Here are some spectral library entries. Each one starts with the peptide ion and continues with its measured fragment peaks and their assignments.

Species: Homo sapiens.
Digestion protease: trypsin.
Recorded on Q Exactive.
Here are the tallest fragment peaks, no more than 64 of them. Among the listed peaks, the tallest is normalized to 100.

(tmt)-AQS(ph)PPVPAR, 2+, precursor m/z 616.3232
	110.071:8
	112.086:6 R-NH3 immonium
	113.070:4
	115.086:4
	116.070:6
	136.075:13
	141.102:6 int(PA-CO)
	158.092:7 y_1-NH3
	167.080:3
	169.097:13 int(PA)
	169.133:3
	175.118:39 y_1
	176.159:6
	186.123:4
	188.159:11
	195.112:5 int(PP)
	229.128:7 y_2-NH3
	230.169:61 cleaved tag
	250.118:5
	273.212:21 a_1
	275.662:7
	283.176:7
	284.175:12
	294.180:14 int(PPV)
	298.172:7
	299.190:4
	301.206:39 b_1
	326.181:35 y_3-NH3
	343.207:27 y_3
	390.177:4
	401.270:11 a_2
	429.264:26 b_2
	479.299:5
	480.278:5
	488.301:4
	498.285:73 b_3-H3PO4
	505.281:4
	516.297:22
	539.330:6 y_5
	551.349:4
	558.332:4
	567.287:13
	567.335:41 p-H3PO4++
	567.825:4
	576.339:100
	595.339:11 b_4-H3PO4
	619.352:14 y_6-NH3
	636.380:90 y_6
	669.347:4
	705.404:8 y_7-H3PO4
	723.412:4
	763.464:17
	781.474:11
	791.457:13 b_6-H3PO4
	809.469:11
	833.458:5 y_8-H3PO4
	843.445:4
	851.472:5
	904.494:5
	975.440:10
	975.534:14
	976.532:27
	993.541:13
	994.542:29
Reliability: confident, 99%